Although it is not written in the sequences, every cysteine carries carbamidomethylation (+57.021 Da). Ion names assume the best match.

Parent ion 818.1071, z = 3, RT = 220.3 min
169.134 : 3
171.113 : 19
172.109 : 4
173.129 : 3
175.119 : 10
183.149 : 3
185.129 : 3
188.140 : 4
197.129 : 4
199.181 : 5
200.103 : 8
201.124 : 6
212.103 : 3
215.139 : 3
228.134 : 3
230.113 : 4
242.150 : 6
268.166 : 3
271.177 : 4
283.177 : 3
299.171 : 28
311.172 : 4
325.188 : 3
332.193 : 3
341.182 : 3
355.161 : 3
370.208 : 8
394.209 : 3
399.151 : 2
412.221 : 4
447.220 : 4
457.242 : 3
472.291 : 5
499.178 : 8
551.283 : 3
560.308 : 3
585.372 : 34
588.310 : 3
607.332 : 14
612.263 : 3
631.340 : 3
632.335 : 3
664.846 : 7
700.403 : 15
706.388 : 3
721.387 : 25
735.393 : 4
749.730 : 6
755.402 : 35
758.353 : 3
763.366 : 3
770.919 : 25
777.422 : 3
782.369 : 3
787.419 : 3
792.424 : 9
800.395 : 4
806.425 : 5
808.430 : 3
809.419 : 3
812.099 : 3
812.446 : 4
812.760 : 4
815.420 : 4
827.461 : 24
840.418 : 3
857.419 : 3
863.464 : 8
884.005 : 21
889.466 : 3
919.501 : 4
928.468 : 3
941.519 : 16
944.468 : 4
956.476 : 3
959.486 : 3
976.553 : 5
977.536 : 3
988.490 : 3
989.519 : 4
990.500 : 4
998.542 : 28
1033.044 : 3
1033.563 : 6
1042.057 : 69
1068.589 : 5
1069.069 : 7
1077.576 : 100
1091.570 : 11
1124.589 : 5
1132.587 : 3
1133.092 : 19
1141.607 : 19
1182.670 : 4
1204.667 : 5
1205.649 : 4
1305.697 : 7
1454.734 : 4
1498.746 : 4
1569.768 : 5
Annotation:
175.119: y1
472.291: y4
585.372: y5
700.403: y6
815.420: y7
944.468: y8
607.332: y10 2+
664.846: y11 2+
721.387: y12 2+
770.919: y13 2+
827.461: y14 2+
884.005: y15 2+
941.519: y16 2+
998.542: y17 2+
1042.057: y18 2+
1077.576: y19 2+
1141.607: y20 2+
171.113: b2
299.171: b3
370.208: b4
457.242: b5
228.134: y4-NH3 2+
1033.044: y18-H2O 2+
1069.069: y19-NH3 2+
1133.092: y20-NH3 2+
782.369: b8-NH3
271.177: a3
812.099: precursor-H2O 3+
172.109: int(QA-CO)
173.129: int(TV-CO)
200.103: int(QA)
201.124: int(TV)
242.150: int(LQ)
Possible identities:
1. GLQASNDLLVLDRLEDDLPTVR 99%
Modified residues: none
Chemical formula: C105H178N30O37
Backbone bonds with an ion: 17 of 21
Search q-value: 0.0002

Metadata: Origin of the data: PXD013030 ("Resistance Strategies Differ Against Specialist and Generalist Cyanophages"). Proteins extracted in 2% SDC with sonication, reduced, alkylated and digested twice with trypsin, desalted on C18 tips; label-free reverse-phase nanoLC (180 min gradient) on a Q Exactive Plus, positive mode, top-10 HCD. Digest: trypsin. Ion dissociation was performed by HCD.